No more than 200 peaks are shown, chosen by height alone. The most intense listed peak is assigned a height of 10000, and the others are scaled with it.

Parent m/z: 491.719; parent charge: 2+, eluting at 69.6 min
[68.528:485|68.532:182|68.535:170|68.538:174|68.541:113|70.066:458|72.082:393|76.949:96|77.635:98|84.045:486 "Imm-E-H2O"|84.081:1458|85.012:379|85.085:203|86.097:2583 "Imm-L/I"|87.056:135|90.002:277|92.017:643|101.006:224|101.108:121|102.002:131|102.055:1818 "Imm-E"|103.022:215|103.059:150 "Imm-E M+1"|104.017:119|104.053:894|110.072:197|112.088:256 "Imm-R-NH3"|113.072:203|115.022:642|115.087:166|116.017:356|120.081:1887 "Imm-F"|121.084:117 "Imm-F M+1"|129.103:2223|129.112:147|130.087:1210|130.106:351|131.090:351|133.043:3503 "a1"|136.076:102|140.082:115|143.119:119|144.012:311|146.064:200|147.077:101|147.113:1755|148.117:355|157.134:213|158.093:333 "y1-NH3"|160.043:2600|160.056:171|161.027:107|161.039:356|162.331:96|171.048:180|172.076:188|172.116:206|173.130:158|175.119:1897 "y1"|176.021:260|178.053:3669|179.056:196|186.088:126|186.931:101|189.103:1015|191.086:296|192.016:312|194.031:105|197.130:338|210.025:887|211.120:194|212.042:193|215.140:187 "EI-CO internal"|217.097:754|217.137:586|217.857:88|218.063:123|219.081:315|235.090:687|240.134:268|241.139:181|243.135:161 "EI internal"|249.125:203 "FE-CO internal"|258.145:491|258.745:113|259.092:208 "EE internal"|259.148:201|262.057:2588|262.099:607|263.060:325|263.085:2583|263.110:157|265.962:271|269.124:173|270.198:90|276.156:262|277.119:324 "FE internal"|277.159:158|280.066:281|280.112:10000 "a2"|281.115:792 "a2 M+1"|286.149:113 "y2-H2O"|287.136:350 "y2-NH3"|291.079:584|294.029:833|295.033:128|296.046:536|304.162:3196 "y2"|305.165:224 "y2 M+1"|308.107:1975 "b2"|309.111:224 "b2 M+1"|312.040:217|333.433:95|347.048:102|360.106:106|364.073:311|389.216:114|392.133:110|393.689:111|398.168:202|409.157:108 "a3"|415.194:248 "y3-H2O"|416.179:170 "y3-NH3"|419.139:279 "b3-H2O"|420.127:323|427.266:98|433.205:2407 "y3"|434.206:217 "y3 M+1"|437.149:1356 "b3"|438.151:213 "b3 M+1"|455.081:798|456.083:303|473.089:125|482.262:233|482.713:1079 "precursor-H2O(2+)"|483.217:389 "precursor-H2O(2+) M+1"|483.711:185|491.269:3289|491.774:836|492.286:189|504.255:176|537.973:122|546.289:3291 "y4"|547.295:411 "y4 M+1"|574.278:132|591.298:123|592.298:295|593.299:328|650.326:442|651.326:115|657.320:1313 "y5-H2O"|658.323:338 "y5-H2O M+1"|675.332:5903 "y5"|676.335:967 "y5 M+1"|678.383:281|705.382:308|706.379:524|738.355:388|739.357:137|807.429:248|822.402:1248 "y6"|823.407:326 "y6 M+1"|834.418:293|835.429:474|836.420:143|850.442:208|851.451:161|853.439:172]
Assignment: C(cam)FEIEER
ID confidence: secure
PTMs: carbamidomethylation on C1
Calculated monoisotopic mass: 981.4226 Da
Bonds covered: 6 of 6
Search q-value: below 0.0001

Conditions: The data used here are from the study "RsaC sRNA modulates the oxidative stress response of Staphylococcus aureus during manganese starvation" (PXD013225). Sample species: Staphylococcus aureus. Sample details: material: cytoplasmic proteins; method: label-free nanoLC-MS/MS. The digest was prepared with trypsin.